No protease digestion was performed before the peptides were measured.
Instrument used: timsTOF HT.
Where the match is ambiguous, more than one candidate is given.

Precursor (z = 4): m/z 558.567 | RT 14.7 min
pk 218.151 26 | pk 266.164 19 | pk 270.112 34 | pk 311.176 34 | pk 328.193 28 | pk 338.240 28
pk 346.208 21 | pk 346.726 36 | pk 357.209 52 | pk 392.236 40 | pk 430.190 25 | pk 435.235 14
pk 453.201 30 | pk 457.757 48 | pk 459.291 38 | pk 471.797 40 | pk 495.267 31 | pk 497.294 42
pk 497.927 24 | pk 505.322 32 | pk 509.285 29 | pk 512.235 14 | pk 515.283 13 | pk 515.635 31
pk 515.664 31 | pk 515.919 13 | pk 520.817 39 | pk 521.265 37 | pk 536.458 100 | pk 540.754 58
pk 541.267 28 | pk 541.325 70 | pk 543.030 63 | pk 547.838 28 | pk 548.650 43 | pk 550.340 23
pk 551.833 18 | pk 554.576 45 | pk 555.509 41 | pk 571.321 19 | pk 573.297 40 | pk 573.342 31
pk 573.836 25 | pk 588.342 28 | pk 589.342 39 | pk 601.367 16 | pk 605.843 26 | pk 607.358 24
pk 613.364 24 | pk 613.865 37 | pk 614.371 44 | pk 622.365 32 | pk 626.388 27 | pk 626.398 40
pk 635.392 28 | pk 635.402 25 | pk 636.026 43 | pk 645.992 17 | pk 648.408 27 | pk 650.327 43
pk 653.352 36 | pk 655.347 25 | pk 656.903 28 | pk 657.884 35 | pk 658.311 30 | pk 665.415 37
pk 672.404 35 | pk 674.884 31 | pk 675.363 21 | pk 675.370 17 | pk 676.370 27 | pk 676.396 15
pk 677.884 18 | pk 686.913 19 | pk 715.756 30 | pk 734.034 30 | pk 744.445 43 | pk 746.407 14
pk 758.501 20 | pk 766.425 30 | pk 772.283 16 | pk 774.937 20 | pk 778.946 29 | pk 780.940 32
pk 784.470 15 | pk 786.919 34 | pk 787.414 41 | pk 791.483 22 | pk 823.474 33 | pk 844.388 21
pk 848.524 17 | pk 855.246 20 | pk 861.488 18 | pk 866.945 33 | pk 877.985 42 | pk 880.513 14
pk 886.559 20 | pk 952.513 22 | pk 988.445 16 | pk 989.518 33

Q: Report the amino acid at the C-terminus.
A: Lysine (K).

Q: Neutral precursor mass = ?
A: Neutral mass = 4 × (m/z − 1.00728) = 2230.239 Da.

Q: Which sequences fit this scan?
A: SEPRAPKLHKVIEASEIQAK
Reliability: very strong
Alternative assignments: -

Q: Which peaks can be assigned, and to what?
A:
ion	m/z
y2	218.151
y3	346.208
b4-NH3	453.201
y4	459.291
b5	541.267
b15+++	548.650
y5	588.342
b11-H2O++	613.364
b11-NH3++	613.865
b11-NH3++ isotope	614.371
b11++	622.365
y18+++	672.404
y6	675.370
y7	746.407
b7	766.425
b14++	778.946
b8-H2O	861.488
b16-H2O++	877.985

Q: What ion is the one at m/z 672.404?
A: You are looking at y18+++ at m/z 672.404, which corresponds to the last 18 residues (PRAPKLHKVIEASEIQAK), charge 3+.